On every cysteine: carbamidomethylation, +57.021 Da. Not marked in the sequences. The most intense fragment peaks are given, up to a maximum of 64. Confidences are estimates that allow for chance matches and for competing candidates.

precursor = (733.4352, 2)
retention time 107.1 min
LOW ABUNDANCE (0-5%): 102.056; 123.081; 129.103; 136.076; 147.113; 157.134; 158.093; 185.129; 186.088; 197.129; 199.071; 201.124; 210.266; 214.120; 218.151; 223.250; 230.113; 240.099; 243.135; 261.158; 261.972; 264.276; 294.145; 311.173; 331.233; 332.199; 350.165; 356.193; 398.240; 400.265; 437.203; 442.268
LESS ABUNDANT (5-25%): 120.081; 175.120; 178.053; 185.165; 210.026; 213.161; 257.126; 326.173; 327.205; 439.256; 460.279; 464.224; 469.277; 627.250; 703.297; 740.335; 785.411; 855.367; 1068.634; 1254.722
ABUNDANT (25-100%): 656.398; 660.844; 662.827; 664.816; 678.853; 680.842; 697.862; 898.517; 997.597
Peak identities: 147.113: y1 +K | 218.151: y2 +A | 331.233: y3 +L | 460.279: y4 +E | 656.398: y6 +PV | 898.517: y8 +LE | 997.597: y9 +V | 1068.634: y10 +A | 213.161: b2 +LV | 327.205: b3 +N | 398.240: b4 +A | 469.277: b5 +A | 129.103: y1-H2O | 201.124: y2-NH3 | 442.268: y4-H2O | 185.165: a2 | 257.126: int. NAA | 326.173: int. EPV | 356.193: int. VNAA | 439.256: int. VLEP | 102.056: immonium E
Best match: LVNAAVLEPVELAK (99%)
Monoisotopic mass: 1464.8552 Da
Precursor error: +0.5 ppm

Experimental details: Sample from Chlamydomonas reinhardtii. Experimental condition: material: isolated lipid droplets; treatment: nitrogen starvation; genotype: abhd1-1 knockout. Proteins were cut into peptides with trypsin. Mass spectrometer: Q Exactive HF.